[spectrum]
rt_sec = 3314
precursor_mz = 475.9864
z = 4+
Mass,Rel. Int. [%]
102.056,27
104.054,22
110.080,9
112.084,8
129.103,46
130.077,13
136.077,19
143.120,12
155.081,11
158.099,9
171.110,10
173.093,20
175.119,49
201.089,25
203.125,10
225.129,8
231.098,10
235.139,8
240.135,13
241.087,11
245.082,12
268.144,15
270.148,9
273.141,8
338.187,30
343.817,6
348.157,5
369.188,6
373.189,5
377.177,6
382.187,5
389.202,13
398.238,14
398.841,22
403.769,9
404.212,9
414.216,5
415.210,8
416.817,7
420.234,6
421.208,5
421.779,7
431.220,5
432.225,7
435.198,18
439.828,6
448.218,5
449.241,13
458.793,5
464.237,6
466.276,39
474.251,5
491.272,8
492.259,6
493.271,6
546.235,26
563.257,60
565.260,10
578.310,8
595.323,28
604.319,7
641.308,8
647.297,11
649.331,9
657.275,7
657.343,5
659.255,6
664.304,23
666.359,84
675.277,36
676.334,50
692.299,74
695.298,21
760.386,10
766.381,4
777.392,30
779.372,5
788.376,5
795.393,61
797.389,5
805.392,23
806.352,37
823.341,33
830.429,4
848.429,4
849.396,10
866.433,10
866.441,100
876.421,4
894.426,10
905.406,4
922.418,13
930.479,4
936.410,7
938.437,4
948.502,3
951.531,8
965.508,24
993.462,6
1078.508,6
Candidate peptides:
#1 LQRYDEMVAEAEKYR (confident)
Formula: C82H129N23O27S
Mass error: +0.8 ppm
Matched intensity: 41%
Bonds covered: 11 of 14
Source protein: Energy-dependent translational throttle protein EttA (ettA, Q8NMW0)
Protein positions: 288-302
Neutral mass: 1899.916 Da
Stretches of unproven order: Q2-D5
Peak annotations:
- 102.056: Imm-E
- 104.054: Imm-M
- 136.077: Imm-Y
- 175.119: y(1)
- 225.129: y(3)-NH3^2
- 338.187: y(2)
- 389.202: y(6)-H2O^2
- 421.208: int. EKY
- 435.198: int. RYD
- 466.276: y(3)
- 474.251: y(8)-H2O^2
- 563.257: int. QRYD
- 595.323: y(4)
- 649.331: y(5)-NH3
- 666.359: y(5)
- 676.334: b(5)
- 777.392: y(6)-H2O
- 795.393: y(6)
- 805.392: b(6)
- 848.429: y(7)-H2O
- 849.396: y(7)-NH3
- 866.433: y(7)
- 894.426: y(14)^2
- 936.410: b(7)
- 965.508: y(8)

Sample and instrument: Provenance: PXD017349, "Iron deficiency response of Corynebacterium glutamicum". Sample organism: Corynebacterium glutamicum ATCC 13032. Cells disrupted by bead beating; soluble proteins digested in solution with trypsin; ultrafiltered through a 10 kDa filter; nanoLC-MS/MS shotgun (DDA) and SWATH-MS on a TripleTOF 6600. Sample conditions: strain: ATCC 13032; genotype: wild type; material: cells; medium: glucose minimal medium; time: late exponential phase; treatment: regular iron; dose: 36 µM iron. Enzyme: trypsin. The instrument in this experiment was TripleTOF 6600.